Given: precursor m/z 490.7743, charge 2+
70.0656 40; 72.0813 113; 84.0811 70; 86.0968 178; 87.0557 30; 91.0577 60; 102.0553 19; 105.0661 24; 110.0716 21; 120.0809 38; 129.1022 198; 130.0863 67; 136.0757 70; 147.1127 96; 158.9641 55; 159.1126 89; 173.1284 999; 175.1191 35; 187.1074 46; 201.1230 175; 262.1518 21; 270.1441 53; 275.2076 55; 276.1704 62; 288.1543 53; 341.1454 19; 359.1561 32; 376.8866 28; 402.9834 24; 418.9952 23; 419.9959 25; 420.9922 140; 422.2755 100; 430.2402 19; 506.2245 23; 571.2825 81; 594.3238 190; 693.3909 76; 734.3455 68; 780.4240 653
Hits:
  SISVGDFKK 99%
PTMs: none | Chemical formula: C44H73N11O14 | Calculated monoisotopic mass: 979.5338 Da | Precursor mass error: +0.2 ppm | Intensity explained: 80% | Cleavages seen: 6 of 8 | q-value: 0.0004 | From protein: Uncharacterized protein (NVIE_000850, A0A060HF76) | Protein positions: 129-137 | Precursor neutral mass: 979.534 Da | Residues the ladder does not order: S1-I2, G5-D6
Peak assignments:
72.0813  immonium V
84.0811  immonium K-NH3
86.0968  immonium L/I
120.0809  immonium F
129.1022  y1-H2O
130.0863  y1-NH3
147.1127  y1
159.1126  internal SV-CO
173.1284  a2
187.1074  internal SV
201.1230  b2
270.1441  b3-H2O
275.2076  y2
276.1704  internal FK
288.1543  b3
359.1561  internal SVGD
422.2755  y3
594.3238  y5
693.3909  y6
780.4240  y7

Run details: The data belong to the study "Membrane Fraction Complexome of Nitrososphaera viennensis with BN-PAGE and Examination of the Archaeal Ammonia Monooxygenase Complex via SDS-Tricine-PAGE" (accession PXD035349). Derived from Nitrososphaera viennensis EN76. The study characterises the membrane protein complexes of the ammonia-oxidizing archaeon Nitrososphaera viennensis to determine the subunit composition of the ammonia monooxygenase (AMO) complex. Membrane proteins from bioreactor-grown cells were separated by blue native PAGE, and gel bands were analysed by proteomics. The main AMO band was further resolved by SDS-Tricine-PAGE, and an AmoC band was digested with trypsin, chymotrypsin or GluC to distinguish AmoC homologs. Experimental condition: strain: EN76; material: membrane fraction; medium: freshwater medium with ammonium chloride and pyruvate; setting: continuous bioreactor culture; extract: n-dodecyl-beta-D-maltoside solubilised membrane proteins, gel bands. The protein sample was treated with trypsin for digestion. Recorded on Q Exactive HF. Note that fragments of known charge are reported as if singly charged.